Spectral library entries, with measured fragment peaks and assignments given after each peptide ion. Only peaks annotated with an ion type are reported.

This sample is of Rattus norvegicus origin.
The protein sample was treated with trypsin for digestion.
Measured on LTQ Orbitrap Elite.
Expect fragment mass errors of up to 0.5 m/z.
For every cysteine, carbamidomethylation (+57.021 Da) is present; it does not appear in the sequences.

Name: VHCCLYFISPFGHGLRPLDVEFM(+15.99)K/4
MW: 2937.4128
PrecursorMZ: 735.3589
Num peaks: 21
237.11 4 b(2)
397.24 5 b(3)
490.83 4 b(7)(2+)
587.21 37 y(15)(3+)
616.36 30 y(16)(3+)
660.93 7 y(11)(2+)
669.38 8 y(5)
670.33 10 b(5)
758.03 16 y(13)(2+)
831.72 14 y(14)(2+)
833.50 16 b(6) or b(21)(3+)
848.27 38 y(21)(3+)
880.21 100 y(15)(2+)
882.46 10 b(22)(3+)
901.82 47 y(22)(3+)
923.67 59 y(16)(2+)
980.35 46 y(17)(2+) or b(7)
1053.72 13 y(18)(2+)
1093.50 8 b(8)
1135.41 9 y(19)(2+) or b(19)(2+)
1180.62 4 b(9)
ID confidence: almost certain